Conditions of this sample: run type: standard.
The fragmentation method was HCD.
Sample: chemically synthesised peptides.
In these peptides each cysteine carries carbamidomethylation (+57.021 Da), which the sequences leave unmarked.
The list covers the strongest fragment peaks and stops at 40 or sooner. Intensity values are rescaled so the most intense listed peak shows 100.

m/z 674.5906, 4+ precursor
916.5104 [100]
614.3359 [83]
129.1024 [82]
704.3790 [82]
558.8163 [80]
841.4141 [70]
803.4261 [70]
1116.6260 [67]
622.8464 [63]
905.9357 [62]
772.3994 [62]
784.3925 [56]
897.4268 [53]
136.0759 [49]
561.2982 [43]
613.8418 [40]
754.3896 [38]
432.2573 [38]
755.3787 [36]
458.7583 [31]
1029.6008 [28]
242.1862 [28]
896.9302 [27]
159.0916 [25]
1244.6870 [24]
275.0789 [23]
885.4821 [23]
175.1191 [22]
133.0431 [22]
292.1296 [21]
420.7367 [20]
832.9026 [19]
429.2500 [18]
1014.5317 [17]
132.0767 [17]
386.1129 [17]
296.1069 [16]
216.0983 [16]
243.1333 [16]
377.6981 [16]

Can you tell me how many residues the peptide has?
Peptide length = 21 residues.

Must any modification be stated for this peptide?
No, none.

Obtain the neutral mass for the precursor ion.
2694.333 Da = 4 × (m/z − 1.00728).

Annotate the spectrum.
175.1191 (y(1)), 432.2573 (y(3)), 561.2982 (y(4)), 803.4261 (y(6)), 916.5104 (y(7)), 458.7583 (y(7)++), 1029.6008 (y(8)), 1116.6260 (y(9)), 558.8163 (y(9)++), 1244.6870 (y(10)), 622.8464 (y(10)++), 704.3790 (y(11)++), 784.3925 (y(12)++), 841.4141 (y(13)++), 905.9357 (y(14)++), 242.1862 (b(2)), 772.3994 (b(6)), 885.4821 (b(7)), 1014.5317 (b(8)), 613.8418 (y(10)-H2O++), 614.3359 (y(10)-NH3++), 832.9026 (y(13)-NH3++), 896.9302 (y(14)-H2O++), 897.4268 (y(14)-NH3++), 754.3896 (b(6)-H2O), 755.3787 (b(6)-NH3), 377.6981 (b(6)-H2O++), 216.0983 (internal NT), 243.1333 (internal LE), 275.0789 (internal NC), 292.1296 (internal YQ), 133.0431 (imm(C(cam))), 136.0759 (imm(Y)), 159.0916 (imm(W))

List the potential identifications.
  LKWENTLENCYQSILELEKER, 0.99

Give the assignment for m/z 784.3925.
The peak at m/z 784.3925 is the ion y(12)++, which here means the last 12 residues (CYQSILELEKER), charge 2+.

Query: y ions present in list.
y1, y3, y4, y6, y7, y8, y9, y10, y11, y12, y13 and y14.

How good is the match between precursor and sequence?
m/z (calc) = 674.5904; error = +0.4 ppm.

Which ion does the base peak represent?
Ion y(7) is the peak at m/z 916.5104: the last 7 residues (LELEKER), charge 1+.